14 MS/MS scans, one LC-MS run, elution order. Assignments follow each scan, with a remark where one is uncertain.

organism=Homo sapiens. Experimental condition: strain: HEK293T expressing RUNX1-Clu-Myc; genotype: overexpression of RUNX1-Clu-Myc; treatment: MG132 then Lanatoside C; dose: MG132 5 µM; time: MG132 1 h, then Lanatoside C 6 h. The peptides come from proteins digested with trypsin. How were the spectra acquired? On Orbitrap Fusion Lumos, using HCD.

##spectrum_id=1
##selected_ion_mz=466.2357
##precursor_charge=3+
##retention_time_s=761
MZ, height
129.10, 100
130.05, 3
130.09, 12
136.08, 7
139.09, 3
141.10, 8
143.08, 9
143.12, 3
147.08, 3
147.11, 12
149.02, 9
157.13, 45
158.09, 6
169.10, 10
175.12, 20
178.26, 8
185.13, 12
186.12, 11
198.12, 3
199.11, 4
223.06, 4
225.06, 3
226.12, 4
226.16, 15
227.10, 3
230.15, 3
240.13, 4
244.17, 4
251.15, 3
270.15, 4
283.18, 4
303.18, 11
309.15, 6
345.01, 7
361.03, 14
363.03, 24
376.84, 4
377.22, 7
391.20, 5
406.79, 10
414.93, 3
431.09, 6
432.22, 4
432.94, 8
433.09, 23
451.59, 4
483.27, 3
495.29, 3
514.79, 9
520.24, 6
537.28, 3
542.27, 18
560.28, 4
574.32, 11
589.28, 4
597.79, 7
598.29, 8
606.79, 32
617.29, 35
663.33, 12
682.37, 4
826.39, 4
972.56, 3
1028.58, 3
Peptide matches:
1. ALETRHEQEQR (99%)
Mods: none | Calculated mass: 1395.6855 Da | Species: Homo sapiens
Matched peaks: a2 157.13 | y1-NH3 158.09 | y1 175.12 | b2 185.13 | y2 303.18 | y3 432.22 | y8 2+ 542.27 | y4 560.28 | y9-H2O 2+ 597.79 | y9-H2O 2+ 13C 598.29 | y9 2+ 606.79 | y10 2+ 663.33 | y6 826.39

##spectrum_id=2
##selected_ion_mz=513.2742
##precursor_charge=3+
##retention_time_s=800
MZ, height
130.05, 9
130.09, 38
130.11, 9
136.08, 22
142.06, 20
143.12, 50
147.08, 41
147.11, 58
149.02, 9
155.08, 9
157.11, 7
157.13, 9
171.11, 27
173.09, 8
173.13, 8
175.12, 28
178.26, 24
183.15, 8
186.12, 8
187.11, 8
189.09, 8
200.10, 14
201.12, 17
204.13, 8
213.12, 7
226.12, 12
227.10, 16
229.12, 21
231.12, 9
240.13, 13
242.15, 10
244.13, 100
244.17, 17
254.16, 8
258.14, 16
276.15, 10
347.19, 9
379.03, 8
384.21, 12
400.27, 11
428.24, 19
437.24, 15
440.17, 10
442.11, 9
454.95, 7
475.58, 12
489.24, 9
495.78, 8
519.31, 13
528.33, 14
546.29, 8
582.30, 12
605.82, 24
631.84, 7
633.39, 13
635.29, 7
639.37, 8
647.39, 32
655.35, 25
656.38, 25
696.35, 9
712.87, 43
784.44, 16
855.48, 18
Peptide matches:
1. IDVHRKENAGAAEK (99%)
Mods: none | Calculated mass: 1536.8009 Da
Matched peaks: y1-NH3 130.09 | y1 147.11 | int(AGA) 200.10 | a2 201.12 | b2 229.12 | y2-H2O 258.14 | y2 276.15 | y3 347.19 | y12 3+ 437.24 | y13 3+ 475.58 | y6 546.29 | y11 2+ 605.82 | b12 2+ 631.84 | y12 2+ 655.35 | b13 2+ 696.35 | y13 2+ 712.87

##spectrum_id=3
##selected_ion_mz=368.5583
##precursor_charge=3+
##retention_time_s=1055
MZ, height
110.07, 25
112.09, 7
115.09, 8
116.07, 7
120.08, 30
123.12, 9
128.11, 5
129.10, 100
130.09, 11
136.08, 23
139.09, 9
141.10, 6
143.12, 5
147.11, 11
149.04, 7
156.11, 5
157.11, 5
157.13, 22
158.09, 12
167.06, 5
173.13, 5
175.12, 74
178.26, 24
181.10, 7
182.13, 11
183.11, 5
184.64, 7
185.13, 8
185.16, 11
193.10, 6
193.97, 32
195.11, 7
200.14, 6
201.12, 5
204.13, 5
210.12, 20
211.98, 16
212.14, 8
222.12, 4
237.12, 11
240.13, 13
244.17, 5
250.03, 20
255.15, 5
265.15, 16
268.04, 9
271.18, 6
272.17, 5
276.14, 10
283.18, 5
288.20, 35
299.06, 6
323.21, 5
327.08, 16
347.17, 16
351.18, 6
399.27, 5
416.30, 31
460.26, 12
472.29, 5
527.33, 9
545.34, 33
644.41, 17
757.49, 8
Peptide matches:
1. M[Oxidation]KAIVEKLR (98%)
Mods: oxidation on M1 | Calculated mass: 1102.6533 Da | Species: Homo sapiens
Matched peaks: immonium R-NH3 112.09 | y1-H2O 157.11 | y1-NH3 158.09 | y1 175.12 | y3-NH3 2+ 200.14 | b2-CH4SO 212.14 | y2-NH3 271.18 | b2 276.14 | b3-CH4SO 283.18 | y2 288.20 | b3 347.17 | y3-NH3 399.27 | y3 416.30 | b4 460.26 | y4-H2O 527.33 | y4 545.34 | y5 644.41 | y6 757.49

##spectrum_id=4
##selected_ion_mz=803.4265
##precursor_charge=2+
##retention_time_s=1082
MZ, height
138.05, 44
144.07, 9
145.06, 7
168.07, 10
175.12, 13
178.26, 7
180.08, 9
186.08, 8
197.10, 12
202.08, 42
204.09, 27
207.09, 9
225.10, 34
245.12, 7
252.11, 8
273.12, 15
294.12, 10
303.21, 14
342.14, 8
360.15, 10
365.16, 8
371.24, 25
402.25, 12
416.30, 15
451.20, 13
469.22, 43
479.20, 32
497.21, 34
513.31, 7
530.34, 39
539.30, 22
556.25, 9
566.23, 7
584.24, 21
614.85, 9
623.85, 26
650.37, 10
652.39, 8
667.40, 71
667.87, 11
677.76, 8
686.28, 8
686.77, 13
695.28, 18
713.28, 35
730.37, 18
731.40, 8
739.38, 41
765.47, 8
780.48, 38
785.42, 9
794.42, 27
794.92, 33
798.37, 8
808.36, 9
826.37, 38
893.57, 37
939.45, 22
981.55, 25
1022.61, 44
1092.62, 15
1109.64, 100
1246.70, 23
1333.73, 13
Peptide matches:
1. SGGASHSELIHNLRK (99%)
Mods: none | Calculated mass: 1604.8383 Da | Species: Homo sapiens
Matched peaks: b2 145.06 | int(SH-CO) 197.10 | b3 202.08 | int(SH-H2O) 207.09 | int(SH) 225.10 | a4 245.12 | int(HN) 252.11 | b4 273.12 | y2 303.21 | b5-H2O 342.14 | b5 360.15 | y3 416.30 | a6 469.22 | b6-H2O 479.20 | b6 497.21 | y4-NH3 513.31 | y4 530.34 | a7 556.25 | b7-H2O 566.23 | b7 584.24 | y10-H2O 2+ 614.85 | y10 2+ 623.85 | y5-NH3 650.37 | y5 667.40 | b8-H2O 695.28 | b8 713.28 | b14 2+ 730.37 | y13 2+ 731.40 | y6 780.48 | prec-H2O 2+ 794.42 | prec-NH3 2+ 794.92 | a9 798.37 | b9-H2O 808.36 | b9 826.37 | y7 893.57 | b10 939.45 | y8 1022.61 | y9-NH3 1092.62 | y9 1109.64 | y10 1246.70 | y11 1333.73

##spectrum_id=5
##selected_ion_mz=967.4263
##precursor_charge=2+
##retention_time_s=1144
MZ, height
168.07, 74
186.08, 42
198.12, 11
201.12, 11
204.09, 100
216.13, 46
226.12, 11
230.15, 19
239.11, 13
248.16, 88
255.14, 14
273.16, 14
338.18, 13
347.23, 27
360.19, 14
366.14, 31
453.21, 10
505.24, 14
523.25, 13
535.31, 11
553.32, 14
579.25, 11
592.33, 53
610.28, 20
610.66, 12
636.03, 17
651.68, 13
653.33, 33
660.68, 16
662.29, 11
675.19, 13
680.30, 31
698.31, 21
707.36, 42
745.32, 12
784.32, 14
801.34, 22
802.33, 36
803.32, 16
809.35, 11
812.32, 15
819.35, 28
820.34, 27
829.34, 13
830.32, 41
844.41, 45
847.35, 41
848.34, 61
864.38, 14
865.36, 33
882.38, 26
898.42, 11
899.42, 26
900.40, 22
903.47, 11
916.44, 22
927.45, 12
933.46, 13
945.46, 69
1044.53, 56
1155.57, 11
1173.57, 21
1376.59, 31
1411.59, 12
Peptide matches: no reliable match

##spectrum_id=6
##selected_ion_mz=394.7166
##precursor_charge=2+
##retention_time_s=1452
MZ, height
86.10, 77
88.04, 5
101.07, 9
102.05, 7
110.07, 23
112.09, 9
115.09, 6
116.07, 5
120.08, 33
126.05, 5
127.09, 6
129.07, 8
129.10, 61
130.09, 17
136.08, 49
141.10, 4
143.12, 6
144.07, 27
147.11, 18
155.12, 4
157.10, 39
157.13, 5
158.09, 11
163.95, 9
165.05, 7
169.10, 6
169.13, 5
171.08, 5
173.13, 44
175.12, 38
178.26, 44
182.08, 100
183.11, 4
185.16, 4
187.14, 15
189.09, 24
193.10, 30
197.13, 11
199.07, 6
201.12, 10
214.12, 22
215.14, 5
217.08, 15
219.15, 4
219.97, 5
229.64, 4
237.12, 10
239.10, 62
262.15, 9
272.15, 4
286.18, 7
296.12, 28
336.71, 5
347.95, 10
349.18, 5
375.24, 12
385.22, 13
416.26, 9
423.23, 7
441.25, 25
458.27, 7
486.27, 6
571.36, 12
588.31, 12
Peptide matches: not identified

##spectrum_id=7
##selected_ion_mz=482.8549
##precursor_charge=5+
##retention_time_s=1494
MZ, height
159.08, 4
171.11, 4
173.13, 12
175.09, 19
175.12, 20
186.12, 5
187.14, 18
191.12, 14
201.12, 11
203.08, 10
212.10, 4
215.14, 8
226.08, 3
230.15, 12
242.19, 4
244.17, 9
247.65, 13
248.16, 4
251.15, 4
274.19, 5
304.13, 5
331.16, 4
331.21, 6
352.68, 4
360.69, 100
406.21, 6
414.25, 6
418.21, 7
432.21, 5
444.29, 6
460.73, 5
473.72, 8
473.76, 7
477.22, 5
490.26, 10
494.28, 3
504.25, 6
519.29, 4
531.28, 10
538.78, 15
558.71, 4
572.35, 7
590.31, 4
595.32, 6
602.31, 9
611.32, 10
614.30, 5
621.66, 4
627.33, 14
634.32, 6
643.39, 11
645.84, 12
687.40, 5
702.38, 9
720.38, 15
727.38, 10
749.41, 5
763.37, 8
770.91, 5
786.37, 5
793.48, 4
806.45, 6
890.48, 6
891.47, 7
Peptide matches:
1. VTKSDPNQHLTIIQDPEYRR (99%)
Mods: none | Calculated mass: 2409.2401 Da | Species: Homo sapiens
Matched peaks: a2 173.13 | y1 175.12 | int(LT-CO) 187.14 | b2 201.12 | int(PN) 212.10 | int(LT) 215.14 | int(TK) 230.15 | y3 2+ 247.65 | int(HL) 251.15 | int(KSD) 331.16 | y5 2+ 360.69 | y6 2+ 418.21 | int(TKSD) 432.21 | y7-NH3 2+ 473.72 | int(PNQH) 477.22 | y3 494.28 | b9 2+ 504.25 | b5 531.28 | y8 2+ 538.78 | int(PNQHL) 590.31 | y9 2+ 595.32 | b11-H2O 2+ 602.31 | b11 2+ 611.32 | y15 3+ 627.33 | y10 2+ 645.84 | y11 2+ 702.38 | y5 720.38 | y12 2+ 770.91

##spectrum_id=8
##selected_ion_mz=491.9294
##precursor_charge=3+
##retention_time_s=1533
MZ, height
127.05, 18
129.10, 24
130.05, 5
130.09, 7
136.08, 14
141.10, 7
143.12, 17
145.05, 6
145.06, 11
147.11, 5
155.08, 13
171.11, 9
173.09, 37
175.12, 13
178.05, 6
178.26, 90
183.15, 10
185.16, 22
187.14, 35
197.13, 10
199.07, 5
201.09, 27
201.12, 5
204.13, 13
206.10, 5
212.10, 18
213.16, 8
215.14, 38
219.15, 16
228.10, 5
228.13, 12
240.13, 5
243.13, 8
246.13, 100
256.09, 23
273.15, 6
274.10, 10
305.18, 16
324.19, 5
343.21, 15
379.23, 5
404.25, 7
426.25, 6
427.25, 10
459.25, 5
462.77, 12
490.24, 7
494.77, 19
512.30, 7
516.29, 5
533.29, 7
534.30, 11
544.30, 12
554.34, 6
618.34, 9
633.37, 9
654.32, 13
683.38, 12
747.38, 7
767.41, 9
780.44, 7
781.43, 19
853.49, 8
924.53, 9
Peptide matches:
1. GSEIVAGLEKM[Oxidation]PAR (99%)
Mods: oxidation on M11 | Calculated mass: 1472.7657 Da | Species: Homo sapiens
Matched peaks: b2-H2O 127.05 | b2 145.06 | y1 175.12 | b3-H2O 256.09 | b3 274.10 | y3 343.21 | y4-CH4SO 426.25 | y8-CH4SO 2+ 427.25 | y8 2+ 459.25 | y9-CH4SO 2+ 462.77 | y4 490.24 | y9 2+ 494.77 | y10-CH4SO 2+ 512.30 | y10 2+ 544.30 | y5-CH4SO 554.34 | y5 618.34 | y6-CH4SO 683.38 | y6 747.38 | y8-CH4SO 853.49 | y9-CH4SO 924.53

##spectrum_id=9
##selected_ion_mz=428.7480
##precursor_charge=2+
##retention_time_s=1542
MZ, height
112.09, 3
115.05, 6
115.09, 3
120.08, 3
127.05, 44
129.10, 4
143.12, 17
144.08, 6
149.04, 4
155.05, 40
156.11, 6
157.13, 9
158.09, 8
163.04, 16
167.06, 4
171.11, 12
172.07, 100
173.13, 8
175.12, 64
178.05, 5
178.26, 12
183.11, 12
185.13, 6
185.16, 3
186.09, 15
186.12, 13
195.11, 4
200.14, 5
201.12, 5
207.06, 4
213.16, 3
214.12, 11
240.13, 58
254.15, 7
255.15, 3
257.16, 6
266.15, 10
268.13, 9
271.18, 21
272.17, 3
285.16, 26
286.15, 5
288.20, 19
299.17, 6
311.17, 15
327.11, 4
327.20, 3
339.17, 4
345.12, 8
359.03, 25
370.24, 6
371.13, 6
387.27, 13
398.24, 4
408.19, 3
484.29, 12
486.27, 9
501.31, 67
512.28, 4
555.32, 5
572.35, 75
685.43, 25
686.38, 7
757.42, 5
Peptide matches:
1. NGLIPQSK (30%)
Matched peaks: y1-H2O 129.10 | a2 144.08 | b2-NH3 155.05 | b2 172.07 | a3 257.16 | b3-NH3 268.13 | b3 285.16 | a4 370.24 | b4 398.24

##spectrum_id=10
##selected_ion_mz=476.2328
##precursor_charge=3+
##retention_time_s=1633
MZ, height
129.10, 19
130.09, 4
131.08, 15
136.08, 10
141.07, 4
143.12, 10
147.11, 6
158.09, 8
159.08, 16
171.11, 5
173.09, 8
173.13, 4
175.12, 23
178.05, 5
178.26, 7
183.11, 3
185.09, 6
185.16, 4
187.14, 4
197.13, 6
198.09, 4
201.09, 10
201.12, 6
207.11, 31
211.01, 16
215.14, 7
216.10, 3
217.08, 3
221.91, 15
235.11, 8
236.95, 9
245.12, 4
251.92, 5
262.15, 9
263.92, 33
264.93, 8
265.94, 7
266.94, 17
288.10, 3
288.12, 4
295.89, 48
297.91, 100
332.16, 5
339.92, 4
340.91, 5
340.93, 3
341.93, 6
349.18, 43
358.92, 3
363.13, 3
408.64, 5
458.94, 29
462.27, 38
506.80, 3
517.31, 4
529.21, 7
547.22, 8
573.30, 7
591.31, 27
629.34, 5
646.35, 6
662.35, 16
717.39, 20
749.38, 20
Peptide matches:
1. ASGM[Oxidation]TTLSAELSSR (99%)
Mods: oxidation on M4 | Calculated mass: 1425.6770 Da | Species: Homo sapiens
Matched peaks: a2 131.08 | b2-H2O 141.07 | y1-NH3 158.09 | b2 159.08 | y1 175.12 | b3-H2O 198.09 | b3 216.10 | y2-NH3 245.12 | y2 262.15 | int(SAE) 288.12 | y3-NH3 332.16 | y3 349.18 | b4 363.13 | y4 462.27 | b6-H2O 547.22 | y5-H2O 573.30 | y5 591.31 | y6 662.35 | y7 749.38

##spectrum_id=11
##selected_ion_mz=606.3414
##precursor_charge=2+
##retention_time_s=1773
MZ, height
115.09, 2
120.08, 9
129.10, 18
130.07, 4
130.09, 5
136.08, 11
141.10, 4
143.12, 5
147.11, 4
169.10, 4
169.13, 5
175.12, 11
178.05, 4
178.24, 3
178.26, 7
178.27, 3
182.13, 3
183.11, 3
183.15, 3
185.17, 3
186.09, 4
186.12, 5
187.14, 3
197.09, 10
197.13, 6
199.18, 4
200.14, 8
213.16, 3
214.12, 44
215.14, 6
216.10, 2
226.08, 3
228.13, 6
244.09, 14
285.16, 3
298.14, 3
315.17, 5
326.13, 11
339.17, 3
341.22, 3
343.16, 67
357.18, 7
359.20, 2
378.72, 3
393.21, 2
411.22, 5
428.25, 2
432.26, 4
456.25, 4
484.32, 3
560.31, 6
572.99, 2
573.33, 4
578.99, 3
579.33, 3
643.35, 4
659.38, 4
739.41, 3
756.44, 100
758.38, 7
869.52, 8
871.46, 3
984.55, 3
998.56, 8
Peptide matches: no confident match

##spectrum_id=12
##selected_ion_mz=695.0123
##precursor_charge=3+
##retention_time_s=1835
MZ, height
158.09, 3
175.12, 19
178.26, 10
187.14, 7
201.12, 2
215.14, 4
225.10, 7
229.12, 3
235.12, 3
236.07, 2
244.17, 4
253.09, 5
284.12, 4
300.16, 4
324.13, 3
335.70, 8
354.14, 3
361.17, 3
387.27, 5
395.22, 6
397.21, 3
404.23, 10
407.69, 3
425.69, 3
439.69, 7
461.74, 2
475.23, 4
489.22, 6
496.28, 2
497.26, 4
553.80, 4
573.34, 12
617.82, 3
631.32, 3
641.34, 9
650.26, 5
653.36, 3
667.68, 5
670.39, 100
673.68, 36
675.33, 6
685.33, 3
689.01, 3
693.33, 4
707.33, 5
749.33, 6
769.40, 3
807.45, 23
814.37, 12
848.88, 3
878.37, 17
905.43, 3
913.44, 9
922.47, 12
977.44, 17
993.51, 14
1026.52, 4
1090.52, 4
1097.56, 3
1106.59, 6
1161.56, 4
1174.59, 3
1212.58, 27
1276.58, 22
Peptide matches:
1. SGDRSM[Oxidation]VEVLADHPGELVR (99%)
Mods: oxidation on M6 | Calculated mass: 2082.0164 Da | Species: Homo sapiens
Matched peaks: y1-NH3 158.09 | y1 175.12 | int(VE-CO) 201.12 | int(DH-CO) 225.10 | int(VE) 229.12 | int(HP) 235.12 | int(DH) 253.09 | int(PGE) 284.12 | int(LAD) 300.16 | int(ADH) 324.13 | y6 2+ 335.70 | y3 387.27 | y7-H2O 2+ 395.22 | int(PGEL) 397.21 | y7 2+ 404.23 | b8 2+ 439.69 | y8 2+ 461.74 | int(M[Oxidation]VEV) 475.23 | b9 2+ 489.22 | int(PGELV) 496.28 | y9 2+ 497.26 | y10 2+ 553.80 | y5 573.34 | b6 650.26 | y6-NH3 653.36 | y6 670.39 | prec-CH4SO 3+ 673.68 | b7-CH4SO 685.33 | prec-H2O 3+ 689.01 | b13 2+ 707.33 | b7 749.33 | y7 807.45 | b8-CH4SO 814.37 | b16 2+ 848.88 | b8 878.37 | b17 2+ 905.43 | b9-CH4SO 913.44 | y8 922.47 | b9 977.44 | y9 993.51 | b10-CH4SO 1026.52 | b10 1090.52 | b11-CH4SO 1097.56 | y10 1106.59 | b11 1161.56 | b12-CH4SO 1212.58 | b12 1276.58

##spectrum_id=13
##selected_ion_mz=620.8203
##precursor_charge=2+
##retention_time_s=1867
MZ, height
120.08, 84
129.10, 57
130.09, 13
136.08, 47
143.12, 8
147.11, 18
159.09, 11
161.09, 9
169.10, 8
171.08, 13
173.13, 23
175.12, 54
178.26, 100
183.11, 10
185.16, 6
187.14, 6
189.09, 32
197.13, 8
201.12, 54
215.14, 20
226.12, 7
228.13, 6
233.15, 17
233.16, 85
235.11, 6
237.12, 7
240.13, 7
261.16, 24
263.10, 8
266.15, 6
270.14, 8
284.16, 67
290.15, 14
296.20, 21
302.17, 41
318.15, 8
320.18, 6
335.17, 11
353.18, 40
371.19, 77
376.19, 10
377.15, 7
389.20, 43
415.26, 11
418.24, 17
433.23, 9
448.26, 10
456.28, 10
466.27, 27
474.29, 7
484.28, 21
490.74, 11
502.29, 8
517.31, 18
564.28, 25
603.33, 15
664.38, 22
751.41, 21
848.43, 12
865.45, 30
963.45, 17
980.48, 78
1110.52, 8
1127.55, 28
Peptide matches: none found

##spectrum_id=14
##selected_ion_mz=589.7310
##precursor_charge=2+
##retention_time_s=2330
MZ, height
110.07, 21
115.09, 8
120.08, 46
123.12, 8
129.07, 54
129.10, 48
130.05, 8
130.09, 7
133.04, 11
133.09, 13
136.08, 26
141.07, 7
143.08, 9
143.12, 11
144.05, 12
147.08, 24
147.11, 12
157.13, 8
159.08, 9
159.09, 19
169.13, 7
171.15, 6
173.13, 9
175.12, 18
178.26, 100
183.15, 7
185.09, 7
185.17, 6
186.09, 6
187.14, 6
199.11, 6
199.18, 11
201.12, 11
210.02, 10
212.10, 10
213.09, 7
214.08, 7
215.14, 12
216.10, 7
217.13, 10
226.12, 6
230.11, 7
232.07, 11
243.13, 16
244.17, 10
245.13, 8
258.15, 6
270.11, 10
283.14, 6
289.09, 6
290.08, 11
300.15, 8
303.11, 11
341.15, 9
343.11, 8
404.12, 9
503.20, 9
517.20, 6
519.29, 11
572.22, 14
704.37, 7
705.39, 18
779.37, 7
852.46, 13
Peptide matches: not identified